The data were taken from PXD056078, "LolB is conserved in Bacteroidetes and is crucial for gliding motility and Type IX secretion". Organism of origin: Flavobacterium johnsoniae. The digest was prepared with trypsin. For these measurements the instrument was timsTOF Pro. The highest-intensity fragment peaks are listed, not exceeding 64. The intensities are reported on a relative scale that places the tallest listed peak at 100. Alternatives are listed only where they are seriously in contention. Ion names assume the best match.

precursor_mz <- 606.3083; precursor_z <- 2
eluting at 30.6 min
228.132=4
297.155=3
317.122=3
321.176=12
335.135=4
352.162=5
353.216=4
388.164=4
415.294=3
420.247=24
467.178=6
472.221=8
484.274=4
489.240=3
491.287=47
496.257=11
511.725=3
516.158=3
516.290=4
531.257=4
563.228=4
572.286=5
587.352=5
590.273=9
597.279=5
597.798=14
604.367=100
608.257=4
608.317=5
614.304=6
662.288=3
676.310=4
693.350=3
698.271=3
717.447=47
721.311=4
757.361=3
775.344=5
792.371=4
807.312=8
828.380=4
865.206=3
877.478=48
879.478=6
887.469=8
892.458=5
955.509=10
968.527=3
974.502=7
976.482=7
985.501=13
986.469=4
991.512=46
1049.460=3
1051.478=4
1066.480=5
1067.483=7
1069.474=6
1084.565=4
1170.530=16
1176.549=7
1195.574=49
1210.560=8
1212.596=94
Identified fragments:
- y3, 321.176
- y4, 420.247
- y5, 491.287
- y6, 604.367
- y7, 717.447
- y8, 877.478
- y9, 991.512
- y9^2+, 496.257
- b3, 335.135
- b5, 608.257
- b7, 792.371
- y9-NH3, 974.502
- b3-H2O, 317.122
- b7-NH3, 775.344
- precursor-NH3^2+, 597.798
- int. NC[Carbamidomethyl]I, 388.164
Best hit: GYNC[Carbamidomethyl]ILAVSSK
ID confidence: 99%
PTMs: carbamidomethylation on C4 | Elemental formula: C52H86N14O17S | Error: +0.4 ppm | Share of listed intensity explained: 49% | Bond coverage: 7 of 10 | Neutral mass: 1210.602 Da | Stretches of unproven order: G1-Y2, S9-K11